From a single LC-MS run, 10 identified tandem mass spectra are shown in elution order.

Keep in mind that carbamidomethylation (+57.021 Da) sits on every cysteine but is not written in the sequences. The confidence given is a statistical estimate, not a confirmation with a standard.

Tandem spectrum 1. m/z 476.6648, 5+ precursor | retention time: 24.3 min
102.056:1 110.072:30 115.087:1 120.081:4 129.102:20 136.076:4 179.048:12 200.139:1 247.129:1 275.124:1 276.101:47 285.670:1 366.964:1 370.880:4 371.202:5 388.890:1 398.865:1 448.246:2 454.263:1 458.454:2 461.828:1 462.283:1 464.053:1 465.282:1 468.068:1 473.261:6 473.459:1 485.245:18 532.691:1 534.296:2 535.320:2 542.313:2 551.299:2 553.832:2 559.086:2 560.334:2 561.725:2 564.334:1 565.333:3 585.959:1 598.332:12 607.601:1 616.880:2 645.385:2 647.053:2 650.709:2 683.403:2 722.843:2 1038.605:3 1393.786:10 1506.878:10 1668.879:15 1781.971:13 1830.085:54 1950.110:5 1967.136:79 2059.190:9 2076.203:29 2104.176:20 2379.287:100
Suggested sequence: RVDNIIKAAPRKRVPDHHPC
Estimated confidence: 0.90
Precursor error: +0.4 ppm | Cleavages seen: 8 of 19
What each peak is:
102.056 1 none
110.072 30 imm(H)
115.087 1 none
120.081 4 b(2)-NH3++
129.102 20 none
136.076 4 none
179.048 12 y(1)
200.139 1 internal KA
247.129 1 internal HH-CO
275.124 1 internal HH
276.101 47 y(2)
285.670 1 none
366.964 1 none
370.880 4 none
371.202 5 b(3)
388.890 1 none
398.865 1 none
448.246 2 none
454.263 1 none
458.454 2 none
461.828 1 none
462.283 1 none
464.053 1 none
465.282 1 none
468.068 1 none
473.261 6 parent-NH3^5
473.459 1 parent-NH3^5 isotope
485.245 18 b(4)
532.691 1 none
534.296 2 none
535.320 2 none
542.313 2 none
551.299 2 none
553.832 2 none
559.086 2 none
560.334 2 none
561.725 2 none
564.334 1 none
565.333 3 none
585.959 1 none
598.332 12 b(5)
607.601 1 none
616.880 2 none
645.385 2 none
647.053 2 none
650.709 2 none
683.403 2 none
722.843 2 none
1038.605 3 none
1393.786 10 none
1506.878 10 none
1668.879 15 y(14)
1781.971 13 y(15)
1830.085 54 b(16)
1950.110 5 b(17)-NH3
1967.136 79 b(17)
2059.190 9 none
2076.203 29 a(18)
2104.176 20 b(18)
2379.287 100 parent

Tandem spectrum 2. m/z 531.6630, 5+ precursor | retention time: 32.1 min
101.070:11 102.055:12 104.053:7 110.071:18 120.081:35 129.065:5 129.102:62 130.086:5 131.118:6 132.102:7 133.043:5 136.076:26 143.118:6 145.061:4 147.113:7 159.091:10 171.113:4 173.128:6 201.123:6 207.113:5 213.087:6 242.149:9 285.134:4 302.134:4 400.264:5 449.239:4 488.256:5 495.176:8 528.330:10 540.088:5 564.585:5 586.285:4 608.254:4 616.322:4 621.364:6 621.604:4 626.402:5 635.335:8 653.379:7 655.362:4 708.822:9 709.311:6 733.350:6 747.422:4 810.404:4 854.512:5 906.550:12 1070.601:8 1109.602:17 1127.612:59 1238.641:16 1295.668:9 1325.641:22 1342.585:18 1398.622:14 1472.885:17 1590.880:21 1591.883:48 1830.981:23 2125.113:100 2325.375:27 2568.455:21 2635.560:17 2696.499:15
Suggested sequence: IQFHFHWGSSDGQGSEHTVNKKK
Estimated confidence: 0.90
Precursor error: +0.0 ppm | Cleavages seen: 7 of 22
What each peak is:
101.070 11 imm(Q)
102.055 12 imm(E)
104.053 7 none
110.071 18 imm(H)
120.081 35 imm(F)
129.065 5 none
129.102 62 y(1)-H2O
130.086 5 y(1)-NH3
131.118 6 none
132.102 7 none
133.043 5 none
136.076 26 none
143.118 6 none
145.061 4 none
147.113 7 y(1)
159.091 10 imm(W)
171.113 4 none
173.128 6 none
201.123 6 none
207.113 5 none
213.087 6 none
242.149 9 b(2)
285.134 4 none
302.134 4 none
400.264 5 none
449.239 4 none
488.256 5 none
495.176 8 none
528.330 10 none
540.088 5 none
564.585 5 none
586.285 4 none
608.254 4 none
616.322 4 none
621.364 6 none
621.604 4 none
626.402 5 none
635.335 8 none
653.379 7 none
655.362 4 none
708.822 9 none
709.311 6 none
733.350 6 none
747.422 4 none
810.404 4 b(6)
854.512 5 y(7)
906.550 12 none
1070.601 8 y(9)
1109.602 17 y(10)-H2O
1127.612 59 y(10)
1238.641 16 y(11)-NH3
1295.668 9 y(12)-NH3
1325.641 22 none
1342.585 18 b(11)
1398.622 14 none
1472.885 17 none
1590.880 21 none
1591.883 48 none
1830.981 23 none
2125.113 100 none
2325.375 27 none
2568.455 21 none
2635.560 17 none
2696.499 15 none

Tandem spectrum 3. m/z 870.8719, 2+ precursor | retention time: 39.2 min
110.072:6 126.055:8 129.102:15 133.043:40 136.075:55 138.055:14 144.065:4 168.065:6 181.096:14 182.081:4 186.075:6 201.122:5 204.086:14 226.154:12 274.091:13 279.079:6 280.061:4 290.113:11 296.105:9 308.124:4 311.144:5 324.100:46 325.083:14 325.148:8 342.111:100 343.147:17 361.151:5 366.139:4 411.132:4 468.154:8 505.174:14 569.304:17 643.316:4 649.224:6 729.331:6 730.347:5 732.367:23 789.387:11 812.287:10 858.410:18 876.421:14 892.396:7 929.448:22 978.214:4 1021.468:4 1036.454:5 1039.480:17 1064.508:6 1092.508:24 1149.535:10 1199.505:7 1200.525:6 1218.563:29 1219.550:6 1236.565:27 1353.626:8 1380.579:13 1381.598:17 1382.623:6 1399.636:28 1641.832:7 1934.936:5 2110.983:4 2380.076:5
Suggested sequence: ISCPKGSQAYGSYCY
Estimated confidence: 0.99
Precursor error: +0.5 ppm | Cleavages seen: 11 of 14
What each peak is:
110.072 6 none
126.055 8 none
129.102 15 none
133.043 40 imm(C(cam))
136.075 55 imm(Y)
138.055 14 none
144.065 4 none
168.065 6 none
181.096 14 none
182.081 4 y(1)
186.075 6 none
201.122 5 b(2)
204.086 14 none
226.154 12 internal PK
274.091 13 none
279.079 6 none
280.061 4 none
290.113 11 internal YGS-H2O
296.105 9 none
308.124 4 internal YGS
311.144 5 none
324.100 46 y(2)-H2O
325.083 14 none
325.148 8 none
342.111 100 y(2)
343.147 17 b(3)-H2O
361.151 5 b(3)
366.139 4 none
411.132 4 internal SYC
468.154 8 internal GSYC
505.174 14 y(3)
569.304 17 internal PKGSQA
643.316 4 b(6)
649.224 6 y(5)
729.331 6 none
730.347 5 b(7)
732.367 23 none
789.387 11 none
812.287 10 y(6)
858.410 18 b(8)
876.421 14 none
892.396 7 none
929.448 22 b(9)
978.214 4 none
1021.468 4 none
1036.454 5 none
1039.480 17 none
1064.508 6 a(10)
1092.508 24 b(10)
1149.535 10 b(11)
1199.505 7 none
1200.525 6 none
1218.563 29 b(12)-H2O
1219.550 6 b(12)-NH3
1236.565 27 b(12)
1353.626 8 none
1380.579 13 y(12)
1381.598 17 b(13)-H2O
1382.623 6 none
1399.636 28 b(13)
1641.832 7 none
1934.936 5 none
2110.983 4 none
2380.076 5 none

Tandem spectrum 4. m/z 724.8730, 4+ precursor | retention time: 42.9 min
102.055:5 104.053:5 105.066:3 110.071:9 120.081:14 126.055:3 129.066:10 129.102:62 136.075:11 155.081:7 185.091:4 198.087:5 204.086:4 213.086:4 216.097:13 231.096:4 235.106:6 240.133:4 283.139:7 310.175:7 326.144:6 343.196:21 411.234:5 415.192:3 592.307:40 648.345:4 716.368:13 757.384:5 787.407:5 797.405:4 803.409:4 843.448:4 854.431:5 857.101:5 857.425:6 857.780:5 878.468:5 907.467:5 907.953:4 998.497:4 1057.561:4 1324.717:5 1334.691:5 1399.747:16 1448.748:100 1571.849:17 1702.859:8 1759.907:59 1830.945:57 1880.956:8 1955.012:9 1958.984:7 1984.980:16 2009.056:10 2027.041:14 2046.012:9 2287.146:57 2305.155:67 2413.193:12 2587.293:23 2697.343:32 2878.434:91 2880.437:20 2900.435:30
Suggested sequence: ETMKEQGVLKDFLKNHKYDPGQKY
Estimated confidence: 0.90
Precursor error: +1.4 ppm | Cleavages seen: 5 of 23
What each peak is:
102.055 5 a(1)
104.053 5 imm(M)
105.066 3 none
110.071 9 imm(H)
120.081 14 imm(F)
126.055 3 none
129.066 10 none
129.102 62 none
136.075 11 imm(Y)
155.081 7 none
185.091 4 none
198.087 5 none
204.086 4 none
213.086 4 b(2)-H2O
216.097 13 none
231.096 4 b(2)
235.106 6 none
240.133 4 none
283.139 7 internal PGQ
310.175 7 y(2)
326.144 6 none
343.196 21 none
411.234 5 internal PGQK
415.192 3 none
592.307 40 y(5)
648.345 4 none
716.368 13 none
757.384 5 none
787.407 5 none
797.405 4 none
803.409 4 none
843.448 4 none
854.431 5 none
857.101 5 none
857.425 6 none
857.780 5 none
878.468 5 none
907.467 5 none
907.953 4 none
998.497 4 y(8)
1057.561 4 none
1324.717 5 none
1334.691 5 none
1399.747 16 none
1448.748 100 none
1571.849 17 none
1702.859 8 none
1759.907 59 none
1830.945 57 none
1880.956 8 y(15)
1955.012 9 none
1958.984 7 none
1984.980 16 none
2009.056 10 b(17)-H2O
2027.041 14 none
2046.012 9 none
2287.146 57 b(19)-H2O
2305.155 67 b(19)
2413.193 12 none
2587.293 23 b(22)
2697.343 32 none
2878.434 91 none
2880.437 20 none
2900.435 30 none

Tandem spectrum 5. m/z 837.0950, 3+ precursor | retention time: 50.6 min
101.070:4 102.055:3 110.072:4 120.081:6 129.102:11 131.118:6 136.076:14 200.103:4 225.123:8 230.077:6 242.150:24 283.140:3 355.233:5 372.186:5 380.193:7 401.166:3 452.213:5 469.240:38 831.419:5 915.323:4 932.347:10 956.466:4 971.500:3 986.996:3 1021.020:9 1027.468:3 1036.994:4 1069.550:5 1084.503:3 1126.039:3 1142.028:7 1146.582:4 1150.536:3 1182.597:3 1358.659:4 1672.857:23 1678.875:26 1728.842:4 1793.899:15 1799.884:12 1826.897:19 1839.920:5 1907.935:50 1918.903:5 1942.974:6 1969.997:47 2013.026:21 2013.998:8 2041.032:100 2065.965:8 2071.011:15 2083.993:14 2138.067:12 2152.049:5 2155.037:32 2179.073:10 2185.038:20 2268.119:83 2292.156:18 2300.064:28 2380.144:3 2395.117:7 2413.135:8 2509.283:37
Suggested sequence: IQLAAADARFWRNQAQEAPPGQA
Estimated confidence: 0.90
Precursor error: +0.4 ppm | Cleavages seen: 8 of 22
What each peak is:
101.070 4 imm(Q)
102.055 3 imm(E)
110.072 4 none
120.081 6 imm(F)
129.102 11 none
131.118 6 none
136.076 14 none
200.103 4 y(2)-H2O
225.123 8 b(2)-NH3
230.077 6 none
242.150 24 b(2)
283.140 3 internal PGQ
355.233 5 b(3)
372.186 5 y(4)
380.193 7 internal PPGQ
401.166 3 none
452.213 5 y(5)-NH3
469.240 38 y(5)
831.419 5 parent-NH3+++
915.323 4 none
932.347 10 none
956.466 4 none
971.500 3 none
986.996 3 none
1021.020 9 b(18)++
1027.468 3 none
1036.994 4 none
1069.550 5 b(19)++
1084.503 3 none
1126.039 3 none
1142.028 7 none
1146.582 4 b(21)++
1150.536 3 none
1182.597 3 none
1358.659 4 none
1672.857 23 none
1678.875 26 none
1728.842 4 none
1793.899 15 none
1799.884 12 none
1826.897 19 y(16)
1839.920 5 none
1907.935 50 none
1918.903 5 none
1942.974 6 none
1969.997 47 b(17)
2013.026 21 a(18)
2013.998 8 none
2041.032 100 b(18)
2065.965 8 none
2071.011 15 none
2083.993 14 y(19)
2138.067 12 b(19)
2152.049 5 none
2155.037 32 y(20)
2179.073 10 none
2185.038 20 none
2268.119 83 y(21)
2292.156 18 b(21)
2300.064 28 none
2380.144 3 none
2395.117 7 none
2413.135 8 none
2509.283 37 none

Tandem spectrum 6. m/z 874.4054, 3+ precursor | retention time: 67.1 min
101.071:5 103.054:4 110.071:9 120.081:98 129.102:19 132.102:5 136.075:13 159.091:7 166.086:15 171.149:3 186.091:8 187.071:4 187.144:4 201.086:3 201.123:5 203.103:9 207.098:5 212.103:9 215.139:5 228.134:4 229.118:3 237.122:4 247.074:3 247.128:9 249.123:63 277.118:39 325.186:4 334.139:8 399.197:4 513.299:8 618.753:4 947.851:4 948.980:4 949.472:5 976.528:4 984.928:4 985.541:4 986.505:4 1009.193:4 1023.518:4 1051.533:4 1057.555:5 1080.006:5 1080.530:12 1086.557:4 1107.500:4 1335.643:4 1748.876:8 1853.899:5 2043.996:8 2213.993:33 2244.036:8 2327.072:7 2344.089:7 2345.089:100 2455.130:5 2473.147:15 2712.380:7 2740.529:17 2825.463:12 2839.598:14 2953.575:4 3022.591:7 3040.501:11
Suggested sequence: FEGEDFSETLTRAKFEELNMDL
Estimated confidence: 0.90
Precursor error: -2.3 ppm | Cleavages seen: 8 of 21
What each peak is:
101.071 5 none
103.054 4 none
110.071 9 none
120.081 98 imm(F)
129.102 19 none
132.102 5 y(1)
136.075 13 none
159.091 7 none
166.086 15 none
171.149 3 none
186.091 8 none
187.071 4 internal EG
187.144 4 internal TL-CO
201.086 3 none
201.123 5 none
203.103 9 none
207.098 5 none
212.103 9 none
215.139 5 internal TL
228.134 4 internal LN
229.118 3 y(2)-H2O
237.122 4 none
247.074 3 internal MD
247.128 9 y(2)
249.123 63 a(2)
277.118 39 b(2)
325.186 4 none
334.139 8 b(3)
399.197 4 none
513.299 8 none
618.753 4 none
947.851 4 none
948.980 4 y(16)++
949.472 5 none
976.528 4 none
984.928 4 none
985.541 4 none
986.505 4 none
1009.193 4 none
1023.518 4 none
1051.533 4 none
1057.555 5 none
1080.006 5 y(18)++
1080.530 12 none
1086.557 4 none
1107.500 4 none
1335.643 4 none
1748.876 8 none
1853.899 5 none
2043.996 8 y(17)
2213.993 33 none
2244.036 8 b(19)
2327.072 7 y(20)-H2O
2344.089 7 none
2345.089 100 y(20)
2455.130 5 none
2473.147 15 none
2712.380 7 none
2740.529 17 none
2825.463 12 none
2839.598 14 none
2953.575 4 none
3022.591 7 none
3040.501 11 none

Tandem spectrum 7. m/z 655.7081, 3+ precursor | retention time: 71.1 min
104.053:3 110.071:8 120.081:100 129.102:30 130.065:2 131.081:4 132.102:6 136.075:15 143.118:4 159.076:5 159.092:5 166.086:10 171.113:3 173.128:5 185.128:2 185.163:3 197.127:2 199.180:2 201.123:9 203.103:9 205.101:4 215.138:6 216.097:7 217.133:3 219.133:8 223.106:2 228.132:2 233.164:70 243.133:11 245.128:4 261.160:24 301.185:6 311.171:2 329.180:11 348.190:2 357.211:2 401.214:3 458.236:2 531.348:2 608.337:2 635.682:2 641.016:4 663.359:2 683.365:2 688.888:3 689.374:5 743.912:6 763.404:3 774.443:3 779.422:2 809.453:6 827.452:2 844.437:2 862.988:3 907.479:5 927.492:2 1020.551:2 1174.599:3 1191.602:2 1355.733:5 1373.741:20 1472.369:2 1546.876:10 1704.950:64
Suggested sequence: FLSAGLIDKIDNFKALSL
Estimated confidence: 0.90
Precursor error: +2.1 ppm | Cleavages seen: 8 of 17
What each peak is:
104.053 3 none
110.071 8 none
120.081 100 imm(F)
129.102 30 none
130.065 2 none
131.081 4 internal SA-CO
132.102 6 y(1)
136.075 15 none
143.118 4 internal GL-CO
159.076 5 internal SA
159.092 5 none
166.086 10 none
171.113 3 internal GL
173.128 5 none
185.128 2 internal AL
185.163 3 none
197.127 2 none
199.180 2 none
201.123 9 y(2)-H2O
203.103 9 none
205.101 4 none
215.138 6 none
216.097 7 internal SAG
217.133 3 none
219.133 8 y(2)
223.106 2 none
228.132 2 none
233.164 70 a(2)
243.133 11 none
245.128 4 none
261.160 24 b(2)
301.185 6 none
311.171 2 none
329.180 11 internal LSAG
348.190 2 b(3)
357.211 2 internal IDK
401.214 3 b(4)-H2O
458.236 2 b(5)-H2O
531.348 2 y(5)
608.337 2 none
635.682 2 none
641.016 4 none
663.359 2 none
683.365 2 none
688.888 3 y(12)++
689.374 5 none
743.912 6 none
763.404 3 none
774.443 3 y(7)-H2O
779.422 2 none
809.453 6 y(15)++
827.452 2 none
844.437 2 none
862.988 3 none
907.479 5 y(8)
927.492 2 none
1020.551 2 none
1174.599 3 none
1191.602 2 none
1355.733 5 none
1373.741 20 none
1472.369 2 none
1546.876 10 y(14)
1704.950 64 y(16)

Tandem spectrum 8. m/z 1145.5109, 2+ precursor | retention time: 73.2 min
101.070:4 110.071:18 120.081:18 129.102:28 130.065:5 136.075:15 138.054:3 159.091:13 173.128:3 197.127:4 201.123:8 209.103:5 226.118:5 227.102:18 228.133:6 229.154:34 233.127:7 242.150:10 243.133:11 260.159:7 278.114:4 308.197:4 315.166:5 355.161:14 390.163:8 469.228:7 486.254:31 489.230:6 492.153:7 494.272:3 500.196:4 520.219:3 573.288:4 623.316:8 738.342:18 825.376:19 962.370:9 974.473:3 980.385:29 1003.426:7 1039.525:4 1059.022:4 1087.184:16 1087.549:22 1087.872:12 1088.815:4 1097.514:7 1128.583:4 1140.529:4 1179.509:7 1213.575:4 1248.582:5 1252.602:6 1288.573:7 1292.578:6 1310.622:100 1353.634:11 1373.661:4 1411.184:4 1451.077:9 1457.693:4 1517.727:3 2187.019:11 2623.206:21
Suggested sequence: EVSDSSDPYPPLWEDSPEQL
Estimated confidence: 0.90
Precursor error: +4.9 ppm | Cleavages seen: 6 of 19
What each peak is:
101.070 4 imm(Q)
110.071 18 none
120.081 18 none
129.102 28 none
130.065 5 none
136.075 15 imm(Y)
138.054 3 none
159.091 13 imm(W)
173.128 3 none
197.127 4 none
201.123 8 a(2)
209.103 5 none
226.118 5 none
227.102 18 none
228.133 6 none
229.154 34 none
233.127 7 none
242.150 10 y(2)-H2O
243.133 11 y(2)-NH3
260.159 7 y(2)
278.114 4 none
308.197 4 internal PPL
315.166 5 none
355.161 14 internal PEQ
390.163 8 none
469.228 7 y(4)-NH3
486.254 31 y(4)
489.230 6 none
492.153 7 none
494.272 3 internal PPLW
500.196 4 b(5)-H2O
520.219 3 none
573.288 4 y(5)
623.316 8 internal PPLWE
738.342 18 internal PPLWED
825.376 19 none
962.370 9 b(9)-H2O
974.473 3 none
980.385 29 b(9)
1003.426 7 y(8)
1039.525 4 none
1059.022 4 none
1087.184 16 none
1087.549 22 none
1087.872 12 none
1088.815 4 none
1097.514 7 none
1128.583 4 none
1140.529 4 none
1179.509 7 none
1213.575 4 y(10)
1248.582 5 none
1252.602 6 none
1288.573 7 none
1292.578 6 none
1310.622 100 y(11)
1353.634 11 none
1373.661 4 none
1411.184 4 none
1451.077 9 none
1457.693 4 none
1517.727 3 none
2187.019 11 none
2623.206 21 none

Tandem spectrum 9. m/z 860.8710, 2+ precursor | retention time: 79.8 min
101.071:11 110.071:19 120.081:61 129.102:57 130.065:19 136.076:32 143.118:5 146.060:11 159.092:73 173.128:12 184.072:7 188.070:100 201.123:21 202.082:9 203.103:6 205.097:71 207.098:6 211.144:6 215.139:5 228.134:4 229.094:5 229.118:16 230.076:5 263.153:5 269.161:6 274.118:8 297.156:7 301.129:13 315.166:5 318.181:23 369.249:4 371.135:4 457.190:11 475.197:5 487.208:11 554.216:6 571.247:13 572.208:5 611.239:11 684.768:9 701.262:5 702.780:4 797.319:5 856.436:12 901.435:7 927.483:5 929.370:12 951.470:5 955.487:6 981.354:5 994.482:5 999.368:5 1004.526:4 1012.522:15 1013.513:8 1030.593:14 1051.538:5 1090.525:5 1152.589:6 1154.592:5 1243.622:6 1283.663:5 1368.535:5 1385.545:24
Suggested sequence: IDNNNGWDSWNSLW
Estimated confidence: 0.90
Precursor error: -0.2 ppm | Cleavages seen: 5 of 13
What each peak is:
101.071 11 none
110.071 19 none
120.081 61 none
129.102 57 none
130.065 19 none
136.076 32 none
143.118 5 none
146.060 11 none
159.092 73 imm(W)
173.128 12 none
184.072 7 none
188.070 100 none
201.123 21 a(2)
202.082 9 none
203.103 6 none
205.097 71 y(1)
207.098 6 none
211.144 6 none
215.139 5 none
228.134 4 none
229.094 5 none
229.118 16 b(2)
230.076 5 none
263.153 5 none
269.161 6 none
274.118 8 none
297.156 7 none
301.129 13 none
315.166 5 a(3)
318.181 23 y(2)
369.249 4 none
371.135 4 none
457.190 11 none
475.197 5 internal SWNS
487.208 11 none
554.216 6 b(5)-NH3
571.247 13 b(5)
572.208 5 none
611.239 11 b(6)-NH3
684.768 9 none
701.262 5 none
702.780 4 none
797.319 5 b(7)-NH3
856.436 12 none
901.435 7 none
927.483 5 none
929.370 12 b(8)
951.470 5 none
955.487 6 none
981.354 5 none
994.482 5 none
999.368 5 none
1004.526 4 none
1012.522 15 none
1013.513 8 none
1030.593 14 none
1051.538 5 none
1090.525 5 none
1152.589 6 none
1154.592 5 none
1243.622 6 none
1283.663 5 none
1368.535 5 none
1385.545 24 b(12)-H2O

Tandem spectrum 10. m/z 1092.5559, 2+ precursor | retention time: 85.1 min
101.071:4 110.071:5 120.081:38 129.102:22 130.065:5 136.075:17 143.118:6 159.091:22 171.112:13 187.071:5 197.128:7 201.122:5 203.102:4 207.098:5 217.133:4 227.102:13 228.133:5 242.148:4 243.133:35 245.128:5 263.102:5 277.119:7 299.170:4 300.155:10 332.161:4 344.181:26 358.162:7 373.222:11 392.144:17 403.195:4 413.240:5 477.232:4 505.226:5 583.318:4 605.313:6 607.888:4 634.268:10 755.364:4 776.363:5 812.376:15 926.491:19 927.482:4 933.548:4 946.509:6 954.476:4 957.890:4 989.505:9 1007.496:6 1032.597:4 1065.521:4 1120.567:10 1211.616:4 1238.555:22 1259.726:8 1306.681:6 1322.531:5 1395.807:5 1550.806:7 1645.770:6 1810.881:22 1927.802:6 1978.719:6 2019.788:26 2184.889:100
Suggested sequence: FEDLEPFKMTPFSAIGLEL
Estimated confidence: 0.90
Precursor error: +5.1 ppm | Cleavages seen: 7 of 18
What each peak is:
101.071 4 none
110.071 5 none
120.081 38 imm(F)
129.102 22 none
130.065 5 none
136.075 17 none
143.118 6 none
159.091 22 none
171.112 13 none
187.071 5 none
197.128 7 none
201.122 5 none
203.102 4 none
207.098 5 none
217.133 4 none
227.102 13 none
228.133 5 none
242.148 4 internal AIG
243.133 35 y(2)-H2O
245.128 5 none
263.102 5 none
277.119 7 b(2)
299.170 4 none
300.155 10 internal GLE
332.161 4 internal PFS
344.181 26 none
358.162 7 internal EDL
373.222 11 internal PFK
392.144 17 b(3)
403.195 4 internal PFSA
413.240 5 y(4)-H2O
477.232 4 a(4)
505.226 5 b(4)
583.318 4 none
605.313 6 none
607.888 4 none
634.268 10 b(5)
755.364 4 none
776.363 5 b(13)-H2O++
812.376 15 b(14)-NH3++
926.491 19 none
927.482 4 none
933.548 4 none
946.509 6 y(9)
954.476 4 y(17)++
957.890 4 none
989.505 9 none
1007.496 6 none
1032.597 4 none
1065.521 4 none
1120.567 10 none
1211.616 4 none
1238.555 22 b(10)
1259.726 8 none
1306.681 6 y(12)
1322.531 5 none
1395.807 5 none
1550.806 7 y(14)
1645.770 6 none
1810.881 22 b(16)
1927.802 6 none
1978.719 6 none
2019.788 26 none
2184.889 100 none

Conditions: This sample is of Mus musculus origin. Keep in mind that nobody digested this sample with a protease before measuring it. Instrument | Q Exactive.